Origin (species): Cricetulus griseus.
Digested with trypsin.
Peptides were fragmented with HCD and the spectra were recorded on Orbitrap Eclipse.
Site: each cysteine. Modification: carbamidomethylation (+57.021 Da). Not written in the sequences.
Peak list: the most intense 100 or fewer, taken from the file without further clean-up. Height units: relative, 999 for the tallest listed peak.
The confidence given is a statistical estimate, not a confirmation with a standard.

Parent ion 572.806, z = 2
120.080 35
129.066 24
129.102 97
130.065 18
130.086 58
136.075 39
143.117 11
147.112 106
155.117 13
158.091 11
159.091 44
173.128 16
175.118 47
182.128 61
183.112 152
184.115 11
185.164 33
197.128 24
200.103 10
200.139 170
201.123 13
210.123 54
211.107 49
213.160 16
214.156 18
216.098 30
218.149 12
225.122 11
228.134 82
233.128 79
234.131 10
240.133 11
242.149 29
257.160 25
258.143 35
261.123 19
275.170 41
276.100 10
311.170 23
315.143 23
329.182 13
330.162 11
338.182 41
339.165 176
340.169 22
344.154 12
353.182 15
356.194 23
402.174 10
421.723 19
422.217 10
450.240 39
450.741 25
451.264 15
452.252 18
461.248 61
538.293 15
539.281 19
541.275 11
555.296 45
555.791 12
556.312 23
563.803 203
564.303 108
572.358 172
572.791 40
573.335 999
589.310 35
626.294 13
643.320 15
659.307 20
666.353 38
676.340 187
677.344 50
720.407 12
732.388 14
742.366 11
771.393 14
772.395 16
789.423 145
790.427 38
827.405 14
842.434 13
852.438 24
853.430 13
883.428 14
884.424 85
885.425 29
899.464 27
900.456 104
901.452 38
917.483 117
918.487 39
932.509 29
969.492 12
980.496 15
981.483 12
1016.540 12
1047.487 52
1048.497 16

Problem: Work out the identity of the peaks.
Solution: 129.102 (y1-H2O), 130.086 (y1-NH3), 147.112 (y1), 159.091 (immonium W), 173.128 (LS-CO internal), 183.112 (LS-H2O internal), 184.115 (LS-H2O internal+i), 200.139 (a2), 201.123 (LS internal), 210.123 (b2-H2O), 211.107 (b2-NH3), 214.156 (QL-CO internal), 216.098 (SQ internal), 228.134 (b2), 242.149 (QL internal), 257.160 (y2-H2O), 258.143 (y2-NH3), 275.170 (y2), 311.170 (QLS-H2O internal), 315.143 (QW internal), 329.182 (QLS internal), 330.162 (y5-NH3²⁺), 338.182 (b3-H2O), 339.165 (b3-NH3), 340.169 (b3-NH3+i), 356.194 (b3), 402.174 (SQW internal), 450.240 (y7-H2O²⁺), 450.741 (y7-H2O²⁺+i), 451.264 (b4-H2O), 452.252 (b4-NH3), 461.248 (y3), 538.293 (b5-H2O), 539.281 (b5-NH3), 556.312 (b5), 563.803 (prec-H2O²⁺), 564.303 (prec-H2O²⁺+i), 589.310 (y4), 659.307 (y5-NH3), 666.353 (b6-H2O), 676.340 (y5), 677.344 (y5+i), 772.395 (y6-NH3), 789.423 (y6), 790.427 (y6+i), 852.438 (b7-H2O), 899.464 (y7-H2O), 900.456 (y7-NH3), 901.452 (y7-NH3+i), 917.483 (y7), 918.487 (y7+i), 980.496 (b8-H2O), 981.483 (b8-NH3), 1016.540 (y8)

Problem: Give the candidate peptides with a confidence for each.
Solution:
* QVQLSQWQK (prob. 0.99)

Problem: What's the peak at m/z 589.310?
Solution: The signal at m/z 589.310 corresponds to y4, namely the last 4 residues (QWQK), charge 1+.

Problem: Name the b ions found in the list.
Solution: b2, b3 and b5.